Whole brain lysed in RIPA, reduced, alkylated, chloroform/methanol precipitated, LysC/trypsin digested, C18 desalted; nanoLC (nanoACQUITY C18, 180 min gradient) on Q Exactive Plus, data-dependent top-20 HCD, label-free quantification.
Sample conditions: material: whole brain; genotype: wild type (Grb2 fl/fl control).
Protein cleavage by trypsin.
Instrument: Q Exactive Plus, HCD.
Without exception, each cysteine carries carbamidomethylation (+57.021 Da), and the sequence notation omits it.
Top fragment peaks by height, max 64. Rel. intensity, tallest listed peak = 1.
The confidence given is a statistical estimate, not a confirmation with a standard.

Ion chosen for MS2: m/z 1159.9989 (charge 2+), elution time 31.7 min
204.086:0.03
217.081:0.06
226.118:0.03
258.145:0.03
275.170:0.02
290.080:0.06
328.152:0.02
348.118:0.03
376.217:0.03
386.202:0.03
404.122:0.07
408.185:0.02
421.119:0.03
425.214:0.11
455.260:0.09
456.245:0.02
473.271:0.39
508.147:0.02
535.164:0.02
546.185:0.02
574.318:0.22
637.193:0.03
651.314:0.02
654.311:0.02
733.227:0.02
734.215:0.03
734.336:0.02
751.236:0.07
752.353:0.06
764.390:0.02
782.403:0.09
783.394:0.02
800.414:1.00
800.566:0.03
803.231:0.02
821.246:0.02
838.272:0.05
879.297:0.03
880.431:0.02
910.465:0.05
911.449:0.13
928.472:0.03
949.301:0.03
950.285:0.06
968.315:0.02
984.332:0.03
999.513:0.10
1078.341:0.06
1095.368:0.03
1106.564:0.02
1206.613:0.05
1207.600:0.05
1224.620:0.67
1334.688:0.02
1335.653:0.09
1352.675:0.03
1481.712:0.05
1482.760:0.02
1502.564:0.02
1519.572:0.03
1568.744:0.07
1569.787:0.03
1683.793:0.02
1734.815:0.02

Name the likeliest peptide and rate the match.
SEMCENSEQPQAQPETPTQK
Confidence in the match: very high, 99%

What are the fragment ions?
217.081 -> b2 | 226.118 -> internal-QP | 258.145 -> y2-17 | 275.170 -> y2 | 290.080 -> internal-CE | 328.152 -> internal-PET | 348.118 -> b3 | 376.217 -> y3 | 404.122 -> internal-CEN | 421.119 -> internal-EMC | 425.214 -> internal-QPQA | 455.260 -> y4-18 | 456.245 -> y4-17 | 473.271 -> y4 | 508.147 -> b4 | 535.164 -> internal-MCEN | 574.318 -> y5 | 637.193 -> b5 | 654.311 -> internal-PETPTQ | 733.227 -> b6-18 | 734.215 -> b6-17 | 751.236 -> b6 | 782.403 -> y7-18 | 783.394 -> y7-17 | 800.414 -> y7 | 821.246 -> b7-17 | 838.272 -> b7 | 910.465 -> y8-18 | 911.449 -> y8-17 | 928.472 -> y8 | 949.301 -> b8-18 | 950.285 -> b8-17 | 999.513 -> y9 | 1078.341 -> b9-17 | 1095.368 -> b9 | 1206.613 -> y11-18 | 1207.600 -> y11-17 | 1224.620 -> y11 | 1335.653 -> y12-17 | 1352.675 -> y12 | 1481.712 -> y13 | 1502.564 -> b13-17 | 1519.572 -> b13 | 1568.744 -> y14

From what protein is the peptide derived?
Reticulon-3 (Rtn3, Q9ES97), residues 509 to 528.